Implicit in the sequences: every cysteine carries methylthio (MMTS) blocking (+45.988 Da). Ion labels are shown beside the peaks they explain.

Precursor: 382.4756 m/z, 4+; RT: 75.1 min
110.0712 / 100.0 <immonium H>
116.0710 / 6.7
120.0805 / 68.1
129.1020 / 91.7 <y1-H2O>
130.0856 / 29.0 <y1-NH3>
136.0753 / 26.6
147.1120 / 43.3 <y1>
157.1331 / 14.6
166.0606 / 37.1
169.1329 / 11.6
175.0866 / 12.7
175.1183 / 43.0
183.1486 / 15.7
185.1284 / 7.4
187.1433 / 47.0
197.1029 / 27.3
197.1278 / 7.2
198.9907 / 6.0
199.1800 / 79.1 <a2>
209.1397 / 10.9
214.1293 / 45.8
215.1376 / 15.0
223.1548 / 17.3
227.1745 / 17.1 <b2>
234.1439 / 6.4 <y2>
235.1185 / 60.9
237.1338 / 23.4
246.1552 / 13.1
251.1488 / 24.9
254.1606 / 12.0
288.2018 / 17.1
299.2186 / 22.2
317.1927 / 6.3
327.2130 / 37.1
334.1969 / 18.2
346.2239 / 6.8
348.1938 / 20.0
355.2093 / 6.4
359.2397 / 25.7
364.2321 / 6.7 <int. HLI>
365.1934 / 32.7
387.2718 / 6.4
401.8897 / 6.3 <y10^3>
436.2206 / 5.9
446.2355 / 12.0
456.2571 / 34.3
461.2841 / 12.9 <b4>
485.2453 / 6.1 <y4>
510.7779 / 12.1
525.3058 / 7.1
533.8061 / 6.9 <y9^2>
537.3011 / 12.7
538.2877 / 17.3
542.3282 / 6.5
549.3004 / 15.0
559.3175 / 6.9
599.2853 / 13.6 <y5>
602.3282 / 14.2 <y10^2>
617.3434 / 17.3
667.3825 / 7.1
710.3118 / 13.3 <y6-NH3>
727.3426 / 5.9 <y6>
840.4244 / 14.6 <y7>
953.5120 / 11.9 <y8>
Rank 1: ILPHLIIQNHNSK
Posterior probability: 99%
Alternative assignments: none found
Matched intensity: 35%
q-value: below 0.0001
Protein: Cohesin subunit SCC3 (IRR1, P40541)
Organism: Saccharomyces cerevisiae
Precursor neutral mass: 1525.873 Da
Residues the ladder does not order: H10-N11

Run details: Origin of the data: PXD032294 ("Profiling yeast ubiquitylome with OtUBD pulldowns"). The sample is from Saccharomyces cerevisiae. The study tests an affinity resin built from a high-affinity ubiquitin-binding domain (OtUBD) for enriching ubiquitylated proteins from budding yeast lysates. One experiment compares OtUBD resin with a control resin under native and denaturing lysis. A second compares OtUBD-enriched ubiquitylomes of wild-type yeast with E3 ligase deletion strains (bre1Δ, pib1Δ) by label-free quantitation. Recorded for this sample: material: whole cell lysate, affinity pulldown eluate; medium: YPD; time: mid-exponential phase. Protease for the digest: trypsin. Measurements were performed with Q Exactive as the instrument.